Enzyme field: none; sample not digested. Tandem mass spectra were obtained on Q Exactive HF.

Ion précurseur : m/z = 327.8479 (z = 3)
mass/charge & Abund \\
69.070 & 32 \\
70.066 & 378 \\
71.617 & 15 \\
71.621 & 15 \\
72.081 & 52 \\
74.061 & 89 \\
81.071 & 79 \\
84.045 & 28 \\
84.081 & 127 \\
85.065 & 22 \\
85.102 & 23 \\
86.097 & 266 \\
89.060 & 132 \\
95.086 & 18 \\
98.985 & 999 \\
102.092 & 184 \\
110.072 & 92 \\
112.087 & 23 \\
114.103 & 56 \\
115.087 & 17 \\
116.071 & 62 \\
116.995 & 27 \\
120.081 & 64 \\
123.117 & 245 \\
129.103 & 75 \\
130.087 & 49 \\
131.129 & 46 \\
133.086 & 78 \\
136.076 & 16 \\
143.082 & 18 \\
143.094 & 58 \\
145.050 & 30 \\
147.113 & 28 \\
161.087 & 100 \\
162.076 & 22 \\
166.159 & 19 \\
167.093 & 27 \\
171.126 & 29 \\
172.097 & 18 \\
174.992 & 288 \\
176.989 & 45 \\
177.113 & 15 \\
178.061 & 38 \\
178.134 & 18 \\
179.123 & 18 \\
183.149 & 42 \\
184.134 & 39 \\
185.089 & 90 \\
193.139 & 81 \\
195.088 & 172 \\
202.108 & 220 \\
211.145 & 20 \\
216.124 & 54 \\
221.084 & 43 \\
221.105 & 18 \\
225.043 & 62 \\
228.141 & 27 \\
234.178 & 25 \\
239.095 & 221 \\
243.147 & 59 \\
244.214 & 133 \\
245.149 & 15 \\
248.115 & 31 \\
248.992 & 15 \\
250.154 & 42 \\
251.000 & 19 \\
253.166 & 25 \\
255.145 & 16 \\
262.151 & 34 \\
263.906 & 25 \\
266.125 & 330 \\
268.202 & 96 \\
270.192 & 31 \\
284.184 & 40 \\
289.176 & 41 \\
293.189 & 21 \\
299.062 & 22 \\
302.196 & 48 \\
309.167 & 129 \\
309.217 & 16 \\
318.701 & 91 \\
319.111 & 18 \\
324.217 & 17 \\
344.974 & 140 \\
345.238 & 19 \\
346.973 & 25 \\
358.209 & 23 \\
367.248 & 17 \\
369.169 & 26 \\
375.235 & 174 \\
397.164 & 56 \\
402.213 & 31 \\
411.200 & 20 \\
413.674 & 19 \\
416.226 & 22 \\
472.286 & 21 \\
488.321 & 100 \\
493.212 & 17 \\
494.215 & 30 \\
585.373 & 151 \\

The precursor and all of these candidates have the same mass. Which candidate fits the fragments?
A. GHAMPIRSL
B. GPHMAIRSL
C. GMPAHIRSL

Result: A, GHAMPIRSL.

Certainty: 0.99
Peak annotations: 70.066 Imm-P | 86.097 Imm-L/I | 110.072 Imm-H | 112.087 Imm-R-NH3 | 167.093 a2 | 195.088 b2 | 248.115 b3-H2O | 266.125 b3 | 284.184 y5-H2O++ | 293.189 y5++ | 358.209 y3-NH3 | 367.248 internal-PIR | 369.169 a4 | 375.235 y3 | 397.164 b4 | 488.321 y4 | 494.215 b5 | 585.373 y5